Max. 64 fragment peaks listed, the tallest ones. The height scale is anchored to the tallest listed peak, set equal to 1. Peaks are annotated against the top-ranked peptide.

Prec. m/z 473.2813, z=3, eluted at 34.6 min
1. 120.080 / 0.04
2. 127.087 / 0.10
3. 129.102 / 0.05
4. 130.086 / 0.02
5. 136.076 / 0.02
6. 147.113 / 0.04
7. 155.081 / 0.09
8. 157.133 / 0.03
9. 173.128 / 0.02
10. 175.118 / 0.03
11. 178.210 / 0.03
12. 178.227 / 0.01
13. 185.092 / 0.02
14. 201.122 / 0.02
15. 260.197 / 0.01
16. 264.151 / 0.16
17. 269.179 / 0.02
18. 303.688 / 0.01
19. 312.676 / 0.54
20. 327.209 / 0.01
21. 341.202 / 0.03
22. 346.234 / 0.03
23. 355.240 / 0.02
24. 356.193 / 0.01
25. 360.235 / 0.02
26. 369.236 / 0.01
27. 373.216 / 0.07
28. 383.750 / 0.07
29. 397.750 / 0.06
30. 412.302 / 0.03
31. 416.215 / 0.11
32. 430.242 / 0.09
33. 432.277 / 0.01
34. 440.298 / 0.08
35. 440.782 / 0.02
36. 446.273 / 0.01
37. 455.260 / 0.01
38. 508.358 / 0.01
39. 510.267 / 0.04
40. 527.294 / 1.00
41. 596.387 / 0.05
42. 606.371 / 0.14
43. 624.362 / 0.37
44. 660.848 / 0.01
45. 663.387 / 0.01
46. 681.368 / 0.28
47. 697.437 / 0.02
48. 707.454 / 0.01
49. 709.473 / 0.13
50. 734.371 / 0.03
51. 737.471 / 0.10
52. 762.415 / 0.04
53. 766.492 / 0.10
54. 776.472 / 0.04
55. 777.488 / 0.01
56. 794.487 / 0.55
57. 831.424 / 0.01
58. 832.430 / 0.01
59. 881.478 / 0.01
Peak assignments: [(175.118, "y1 +R"), (373.216, "y3 +PT"), (430.242, "y4 +G"), (527.294, "y5 +P"), (264.151, "y5²⁺"), (312.676, "y6²⁺ +P"), (681.368, "y7 +G"), (881.478, "y9 +SL"), (327.209, "b3 +GRL"), (440.298, "b4 +L"), (269.179, "b5²⁺ +P"), (737.471, "b7 +SL"), (369.236, "b7²⁺"), (794.487, "b8 +G"), (397.750, "b8²⁺"), (446.273, "b9²⁺ +P"), (356.193, "y3-NH3"), (510.267, "y5-NH3"), (606.371, "b6-H2O"), (303.688, "b6-H2O²⁺"), (360.235, "b7-H2O²⁺"), (776.472, "b8-H2O"), (412.302, "a4"), (709.473, "a7"), (766.492, "a8"), (127.087, "internal GP-CO"), (155.081, "internal GP"), (173.128, "internal SL-CO"), (185.092, "internal PS"), (201.122, "internal SL"), (777.488, "b8-H2O iso1")]
Leading candidate: GRLLPSLGPPGPTR
Chance of being right: 99%
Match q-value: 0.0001

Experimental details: Recorded for this sample: run type: standard; material: synthetic tryptic peptide pool. Mass spectrometer Orbitrap Fusion ETD, fragmentation HCD. Source: synthetic peptides.